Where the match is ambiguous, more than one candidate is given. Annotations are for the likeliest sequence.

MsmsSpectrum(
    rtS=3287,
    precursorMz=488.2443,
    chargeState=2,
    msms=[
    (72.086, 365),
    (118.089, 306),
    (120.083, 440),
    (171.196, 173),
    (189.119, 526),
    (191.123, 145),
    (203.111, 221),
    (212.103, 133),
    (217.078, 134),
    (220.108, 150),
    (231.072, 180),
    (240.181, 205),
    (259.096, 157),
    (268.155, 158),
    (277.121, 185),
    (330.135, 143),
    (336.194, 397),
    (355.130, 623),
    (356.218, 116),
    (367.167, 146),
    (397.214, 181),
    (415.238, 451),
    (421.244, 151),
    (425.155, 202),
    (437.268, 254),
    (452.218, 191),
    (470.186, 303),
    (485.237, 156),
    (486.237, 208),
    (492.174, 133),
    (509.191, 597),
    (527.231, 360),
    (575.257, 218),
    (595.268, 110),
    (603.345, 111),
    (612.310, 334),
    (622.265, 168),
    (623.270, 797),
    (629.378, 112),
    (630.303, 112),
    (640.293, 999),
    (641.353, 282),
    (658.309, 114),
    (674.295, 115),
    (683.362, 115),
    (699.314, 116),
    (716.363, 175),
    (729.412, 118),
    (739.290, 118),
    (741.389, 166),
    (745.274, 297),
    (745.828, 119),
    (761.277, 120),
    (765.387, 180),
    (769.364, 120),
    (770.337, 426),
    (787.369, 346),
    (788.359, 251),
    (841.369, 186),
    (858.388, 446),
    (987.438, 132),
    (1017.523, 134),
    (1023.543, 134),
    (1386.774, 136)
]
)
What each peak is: 120.083 (imm. F); 259.096 (b(2)); 336.194 (y(3)); 355.130 (b(3)-H2O); 470.186 (b(4)); 509.191 (b(5)-H2O); 603.345 (y(6)); 623.270 (b(6)-NH3); 640.293 (b(6)); 769.364 (b(7)-H2O); 770.337 (b(7)-NH3); 787.369 (b(7)); 841.369 (b(8)-NH3); 858.388 (b(8))
Assignment: EENPGIFAV, probability 98%
Modifications: none
Chemical formula: C44H66N10O15
Theoretical neutral mass: 974.4709 Da
Precursor mass error: +3.2 ppm
Backbone bonds with an ion: 6 of 8
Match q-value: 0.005
Precursor neutral mass: 974.474 Da
Residues whose order the peaks leave open: G5-I6

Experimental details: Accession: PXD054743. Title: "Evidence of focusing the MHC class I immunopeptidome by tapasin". Source species: Homo sapiens. Sample details: strain: LCL 721.220; material: B-lymphoblast cell line; genotype: HLA-B*44:05 W147A mutant with tapasin; extract: MHC class I immunoaffinity purified peptides, acid eluted; fraction: 1. Enzyme field: none; sample not digested. Instrument used: TripleTOF 5600.